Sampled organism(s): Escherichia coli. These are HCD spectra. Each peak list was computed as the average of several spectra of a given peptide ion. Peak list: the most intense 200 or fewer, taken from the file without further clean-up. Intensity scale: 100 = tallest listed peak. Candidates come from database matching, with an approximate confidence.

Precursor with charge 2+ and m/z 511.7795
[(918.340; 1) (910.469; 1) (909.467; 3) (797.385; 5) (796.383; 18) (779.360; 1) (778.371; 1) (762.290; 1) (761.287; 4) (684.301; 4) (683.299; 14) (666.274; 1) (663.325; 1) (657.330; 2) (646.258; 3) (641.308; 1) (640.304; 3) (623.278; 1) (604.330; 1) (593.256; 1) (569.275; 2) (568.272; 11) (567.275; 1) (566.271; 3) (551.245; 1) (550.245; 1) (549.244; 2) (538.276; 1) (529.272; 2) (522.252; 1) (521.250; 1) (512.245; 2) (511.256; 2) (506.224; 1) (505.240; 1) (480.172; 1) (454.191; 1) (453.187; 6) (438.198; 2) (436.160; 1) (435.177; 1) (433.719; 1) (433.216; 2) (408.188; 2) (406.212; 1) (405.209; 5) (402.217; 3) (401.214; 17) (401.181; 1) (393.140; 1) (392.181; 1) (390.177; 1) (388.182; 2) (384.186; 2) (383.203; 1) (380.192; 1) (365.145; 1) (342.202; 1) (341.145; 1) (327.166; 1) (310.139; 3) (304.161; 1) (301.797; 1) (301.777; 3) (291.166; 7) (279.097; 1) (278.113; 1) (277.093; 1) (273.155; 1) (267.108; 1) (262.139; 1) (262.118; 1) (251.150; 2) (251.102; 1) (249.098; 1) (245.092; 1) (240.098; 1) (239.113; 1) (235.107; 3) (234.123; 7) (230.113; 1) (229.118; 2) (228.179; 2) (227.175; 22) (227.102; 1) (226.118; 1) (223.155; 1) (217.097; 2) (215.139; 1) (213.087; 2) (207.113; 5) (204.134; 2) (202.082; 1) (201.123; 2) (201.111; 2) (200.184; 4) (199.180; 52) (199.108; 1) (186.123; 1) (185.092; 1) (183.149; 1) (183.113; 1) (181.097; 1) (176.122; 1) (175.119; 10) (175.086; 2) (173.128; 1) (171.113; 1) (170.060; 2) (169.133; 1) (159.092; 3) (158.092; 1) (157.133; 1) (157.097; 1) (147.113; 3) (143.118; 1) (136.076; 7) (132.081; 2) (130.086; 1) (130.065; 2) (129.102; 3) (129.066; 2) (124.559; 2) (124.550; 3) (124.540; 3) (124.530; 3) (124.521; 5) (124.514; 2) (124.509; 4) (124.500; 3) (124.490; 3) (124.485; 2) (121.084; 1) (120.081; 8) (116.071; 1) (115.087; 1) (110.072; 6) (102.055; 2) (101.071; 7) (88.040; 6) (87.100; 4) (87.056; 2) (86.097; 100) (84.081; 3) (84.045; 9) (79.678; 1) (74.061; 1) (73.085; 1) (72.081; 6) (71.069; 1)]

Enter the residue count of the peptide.
Number of residues: 9.

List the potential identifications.
ILIDYNSGK
Confidence: 0.99

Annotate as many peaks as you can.
84.08 -> Imm-K-NH3, 86.10 -> Imm-L/I, 87.06 -> Imm-N, 87.10 -> Imm-L/I isotope, 88.04 -> Imm-D, 129.10 -> y1-H2O, 130.09 -> y1-NH3, 136.08 -> Imm-Y, 147.11 -> y1, 186.12 -> y2-H2O, 199.18 -> a2, 200.18 -> a2 isotope, 201.12 -> internal ID-CO, 202.08 -> internal NS, 204.13 -> y2, 227.18 -> b2, 228.18 -> b2 isotope, 229.12 -> internal ID, 251.10 -> internal DY-CO, 273.16 -> y3-H2O, 278.11 -> internal YN, 279.10 -> internal DY, 291.17 -> y3, 342.20 -> internal LID, 365.15 -> internal YNS, 388.18 -> y4-NH3, 390.18 -> y7-NH3²⁺, 392.18 -> internal IDY, 393.14 -> internal DYN, 405.21 -> y4, 406.21 -> y4 isotope, 480.17 -> internal DYNS, 506.22 -> internal IDYN, 551.25 -> y5-NH3, 568.27 -> y5, 569.28 -> y5 isotope, 666.27 -> y6-NH3, 683.30 -> y6, 684.30 -> y6 isotope, 778.37 -> y7-H2O, 779.36 -> y7-NH3, 796.38 -> y7, 797.39 -> y7 isotope, 909.47 -> y8, 910.47 -> y8 isotope

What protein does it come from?
D-alanyl-D-alanine carboxypeptidase DacA (dacA, P0AEB2), residues 50 to 58.

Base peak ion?
You are looking at Imm-L/I at m/z 86.097, which corresponds to the immonium ion of leucine or isoleucine.

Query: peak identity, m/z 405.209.
The ion y4 gives the peak at m/z 405.209; it corresponds to the last 4 residues (NSGK), charge 1+.

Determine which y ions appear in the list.
y1, y2, y3, y4, y5, y6, y7 and y8.